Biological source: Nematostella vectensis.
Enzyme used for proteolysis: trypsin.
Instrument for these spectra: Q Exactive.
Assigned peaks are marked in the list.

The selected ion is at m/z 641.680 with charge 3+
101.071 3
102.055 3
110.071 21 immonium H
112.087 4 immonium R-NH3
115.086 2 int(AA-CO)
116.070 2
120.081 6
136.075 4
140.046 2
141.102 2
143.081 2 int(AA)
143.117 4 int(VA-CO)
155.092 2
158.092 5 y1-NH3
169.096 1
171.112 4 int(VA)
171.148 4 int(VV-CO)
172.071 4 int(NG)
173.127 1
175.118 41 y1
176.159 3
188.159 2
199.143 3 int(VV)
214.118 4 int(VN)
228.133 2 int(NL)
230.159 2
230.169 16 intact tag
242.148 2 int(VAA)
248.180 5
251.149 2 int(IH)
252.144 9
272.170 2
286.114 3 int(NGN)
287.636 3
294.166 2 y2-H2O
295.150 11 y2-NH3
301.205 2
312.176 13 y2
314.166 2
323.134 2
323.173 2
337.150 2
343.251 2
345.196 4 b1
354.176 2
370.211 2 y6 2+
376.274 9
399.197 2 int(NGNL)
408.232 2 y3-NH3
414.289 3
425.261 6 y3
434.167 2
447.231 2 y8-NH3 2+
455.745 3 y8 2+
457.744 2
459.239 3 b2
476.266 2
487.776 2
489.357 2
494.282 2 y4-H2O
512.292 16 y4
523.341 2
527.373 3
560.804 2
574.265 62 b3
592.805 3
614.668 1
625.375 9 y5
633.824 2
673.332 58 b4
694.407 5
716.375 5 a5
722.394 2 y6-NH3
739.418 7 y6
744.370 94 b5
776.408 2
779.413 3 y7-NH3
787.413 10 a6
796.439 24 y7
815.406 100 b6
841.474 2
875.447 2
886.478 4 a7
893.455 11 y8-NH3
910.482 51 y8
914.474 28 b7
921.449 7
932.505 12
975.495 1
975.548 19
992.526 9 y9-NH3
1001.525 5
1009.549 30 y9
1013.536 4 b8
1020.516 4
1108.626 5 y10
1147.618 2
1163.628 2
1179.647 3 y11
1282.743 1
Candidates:
1. [TMT6plex]-DNDVAAVVNGNLSIHR (prob. 0.99)
Mods: a TMT 6/10/11-plex tag on the N-terminus
Explained intensity: 81%
Cleavages seen: 15 of 15
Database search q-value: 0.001
From protein: glutamine--fructose-6-phosphate transaminase (isomerizing) (NEMVEDRAFT_v1g175439, A7SXV0)
Location: 276-291
Termini: one end was not made by the enzyme
Residues whose order the peaks leave open: none